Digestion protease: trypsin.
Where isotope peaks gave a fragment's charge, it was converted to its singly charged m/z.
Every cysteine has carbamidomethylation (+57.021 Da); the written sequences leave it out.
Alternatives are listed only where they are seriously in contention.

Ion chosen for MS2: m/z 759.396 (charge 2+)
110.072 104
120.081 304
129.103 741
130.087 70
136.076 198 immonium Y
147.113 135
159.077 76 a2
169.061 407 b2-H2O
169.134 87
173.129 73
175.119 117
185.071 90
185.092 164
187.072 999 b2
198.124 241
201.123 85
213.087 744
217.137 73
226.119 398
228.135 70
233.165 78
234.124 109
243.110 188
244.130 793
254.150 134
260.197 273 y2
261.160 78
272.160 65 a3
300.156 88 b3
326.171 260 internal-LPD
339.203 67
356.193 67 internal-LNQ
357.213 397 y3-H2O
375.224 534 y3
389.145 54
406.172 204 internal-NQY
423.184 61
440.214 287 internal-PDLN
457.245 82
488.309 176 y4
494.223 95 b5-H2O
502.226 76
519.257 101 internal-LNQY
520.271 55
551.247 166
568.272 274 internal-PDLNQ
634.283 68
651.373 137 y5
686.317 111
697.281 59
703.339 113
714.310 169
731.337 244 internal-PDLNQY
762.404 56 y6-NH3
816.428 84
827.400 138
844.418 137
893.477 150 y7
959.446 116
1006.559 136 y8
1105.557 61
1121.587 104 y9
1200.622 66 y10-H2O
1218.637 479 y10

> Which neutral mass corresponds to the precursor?
Neutral mass = 2 × (m/z − 1.00728) = 1516.777 Da.

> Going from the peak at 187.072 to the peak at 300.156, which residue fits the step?
Observed difference: 113.084. Matching residue: leucine or isoleucine (L/I). Residue mass: 113.084.

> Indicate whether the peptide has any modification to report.
No, there is none to report.

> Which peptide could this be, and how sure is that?
EGLPDLNQYLDKL [0.99]

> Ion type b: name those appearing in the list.
b2 and b3.

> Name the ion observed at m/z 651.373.
Assignment for m/z 651.373: y5, i.e. the last 5 residues (YLDKL), charge 1+.

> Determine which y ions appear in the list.
y2, y3, y4, y5, y7, y8, y9 and y10.

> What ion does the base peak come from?
The m/z 187.072 peak is b2, meaning the first 2 residues (EG), charge 1+.